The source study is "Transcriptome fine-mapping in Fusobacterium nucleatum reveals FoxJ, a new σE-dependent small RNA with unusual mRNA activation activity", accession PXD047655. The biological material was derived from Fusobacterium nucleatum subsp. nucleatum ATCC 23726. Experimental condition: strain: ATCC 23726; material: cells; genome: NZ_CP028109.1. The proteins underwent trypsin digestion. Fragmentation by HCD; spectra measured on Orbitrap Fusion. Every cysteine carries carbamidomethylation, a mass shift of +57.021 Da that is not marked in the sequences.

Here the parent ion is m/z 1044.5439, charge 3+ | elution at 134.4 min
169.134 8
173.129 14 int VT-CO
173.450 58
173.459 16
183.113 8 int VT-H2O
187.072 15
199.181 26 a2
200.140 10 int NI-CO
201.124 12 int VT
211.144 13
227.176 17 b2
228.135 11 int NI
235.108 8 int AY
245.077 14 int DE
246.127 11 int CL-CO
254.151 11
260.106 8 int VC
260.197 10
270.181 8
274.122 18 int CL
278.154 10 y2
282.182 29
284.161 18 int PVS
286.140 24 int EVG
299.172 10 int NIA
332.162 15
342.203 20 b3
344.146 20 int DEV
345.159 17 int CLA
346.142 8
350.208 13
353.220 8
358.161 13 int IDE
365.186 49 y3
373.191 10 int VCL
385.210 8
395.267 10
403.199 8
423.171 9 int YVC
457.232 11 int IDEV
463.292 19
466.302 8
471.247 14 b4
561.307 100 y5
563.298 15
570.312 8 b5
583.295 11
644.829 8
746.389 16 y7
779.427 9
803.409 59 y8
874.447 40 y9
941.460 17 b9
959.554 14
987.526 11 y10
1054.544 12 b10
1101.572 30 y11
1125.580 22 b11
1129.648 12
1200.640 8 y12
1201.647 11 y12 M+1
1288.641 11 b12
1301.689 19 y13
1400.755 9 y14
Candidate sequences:
1. LIDEVGAENIAYVCLAVTVNLAGGQPVSMK | 99%
Calculated monoisotopic mass: 3130.6043 Da; Share of listed intensity explained: 69%; Protein match: Tyrosine phenol-lyase (tpl, Q8RHM6); Residues: 169-198; Taxon: Fusobacterium nucleatum; Precursor neutral mass: 3130.610 Da; Order taken from the database: G6-N9, V13-A16, G24-Q25, P26-V27, M29-K30